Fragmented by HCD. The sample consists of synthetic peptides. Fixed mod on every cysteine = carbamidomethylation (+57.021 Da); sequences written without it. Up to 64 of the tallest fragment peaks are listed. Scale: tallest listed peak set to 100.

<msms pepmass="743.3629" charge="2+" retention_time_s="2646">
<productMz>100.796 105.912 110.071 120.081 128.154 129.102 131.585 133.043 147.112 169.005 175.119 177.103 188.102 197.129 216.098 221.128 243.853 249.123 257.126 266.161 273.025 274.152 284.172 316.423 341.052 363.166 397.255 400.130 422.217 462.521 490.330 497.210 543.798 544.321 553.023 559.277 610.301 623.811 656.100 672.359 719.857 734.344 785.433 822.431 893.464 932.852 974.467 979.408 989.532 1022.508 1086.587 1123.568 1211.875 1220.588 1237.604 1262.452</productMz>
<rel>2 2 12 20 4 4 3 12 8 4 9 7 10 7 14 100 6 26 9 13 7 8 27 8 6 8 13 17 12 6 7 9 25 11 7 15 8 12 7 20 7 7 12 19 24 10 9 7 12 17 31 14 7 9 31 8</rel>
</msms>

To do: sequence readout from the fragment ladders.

The 2+ precursor at m/z 743.3629 corresponds to a neutral mass of 1484.711 Da.

y ladder as read from the C-terminus, with water plus a proton (19.018) as the base:
y1 147.112: +128.094 = K
y2 284.172: +137.060 = H
y3 397.255: +113.083 = L/I
y4 544.321: +147.066 = F
y6 822.431: +278.110 = maybe D + Y, or F + M; order not shown
y7 893.464: +71.033 = A
y8 1022.508: +129.044 = E
y9 1123.568: +101.060 = T
y10 1237.604: +114.036 = N
Between the last y ion and the whole peptide (MH+): 248.11 = maybe F + T; order not shown

b ladder as read from the N-terminus, with a proton (1.007) as the base:
b2 249.123: +248.116 = maybe F + T; order not shown
b3 363.166: +114.043 = N

That gives {248.116}NTEA{278.110}FLHK; these steps do not settle the rest. Any L could be I.

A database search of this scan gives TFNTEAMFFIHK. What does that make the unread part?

The gap of 248.116 is TF, calculated 248.116.
The gap of 278.110 is MF, calculated 278.109.
The whole peptide comes to 1484.712 Da, against 1484.711 measured.

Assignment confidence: 0.99
Assignments: 147.11 (y1), 284.17 (y2), 397.26 (y3), 544.32 (y4), 822.43 (y6), 893.46 (y7), 1022.51 (y8), 1123.57 (y9), 1237.60 (y10), 249.12 (b2), 363.17 (b3), 129.10 (y1-H2O), 266.16 (y2-H2O), 1220.59 (y10-NH3), 610.30 (y10-H2O++), 221.13 (a2), 734.34 (parent-H2O++), 188.10 (internal NT-CO), 216.10 (internal NT), 110.07 (imm H), 120.08 (imm F)